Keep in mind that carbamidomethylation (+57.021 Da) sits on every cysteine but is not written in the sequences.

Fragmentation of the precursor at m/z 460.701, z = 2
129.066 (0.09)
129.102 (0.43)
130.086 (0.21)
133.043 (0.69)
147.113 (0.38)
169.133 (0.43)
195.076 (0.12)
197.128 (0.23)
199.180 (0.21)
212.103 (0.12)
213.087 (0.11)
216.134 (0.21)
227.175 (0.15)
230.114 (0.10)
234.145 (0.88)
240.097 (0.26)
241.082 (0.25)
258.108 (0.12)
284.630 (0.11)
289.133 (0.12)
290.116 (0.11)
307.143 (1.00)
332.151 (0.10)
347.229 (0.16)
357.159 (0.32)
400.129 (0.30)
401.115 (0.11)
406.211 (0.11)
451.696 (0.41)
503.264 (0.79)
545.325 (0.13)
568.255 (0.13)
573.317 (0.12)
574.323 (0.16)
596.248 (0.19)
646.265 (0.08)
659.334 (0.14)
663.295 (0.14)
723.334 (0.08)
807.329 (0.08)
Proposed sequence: QECPVCK - 99%
Modified residues: only the fixed ones; Formula: C36H61N11O13S2; Calculated monoisotopic mass: 919.3892 Da; Matched intensity: 70%; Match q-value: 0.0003; Protein match: E3 ubiquitin-protein ligase RNF5 (RNF5, Q99942); Organism: Homo sapiens
Marked peaks: [(129.102, "y1-H2O"), (130.086, "y1-NH3"), (133.043, "imm(C(cam))"), (147.113, "y1"), (169.133, "int(PV-CO)"), (197.128, "int(PV)"), (230.114, "a2"), (240.097, "b2-H2O"), (241.082, "b2-NH3"), (258.108, "b2"), (289.133, "y2-H2O"), (290.116, "y2-NH3"), (307.143, "y2"), (332.151, "y5^2"), (357.159, "int(CPV)"), (400.129, "b3-H2O"), (401.115, "b3-NH3"), (406.211, "y3"), (451.696, "prec-H2O^2"), (503.264, "y4"), (596.248, "b5-H2O"), (646.265, "y5-NH3"), (663.295, "y5")]

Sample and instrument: In terms of species, the sample is from Homo sapiens. Experimental condition: strain: HEK 293 Jump In T-REx; material: cells; genotype: overexpression of strep-HA-tagged SLC15A3; treatment: doxycycline induction; dose: 1 µg/mL doxycycline; time: 24 h induction; medium: high-glucose DMEM with 10% FBS; extract: StrepTactin affinity purification. Proteins were cut into peptides with trypsin. Note that the data were acquired on Q Exactive with HCD fragmentation.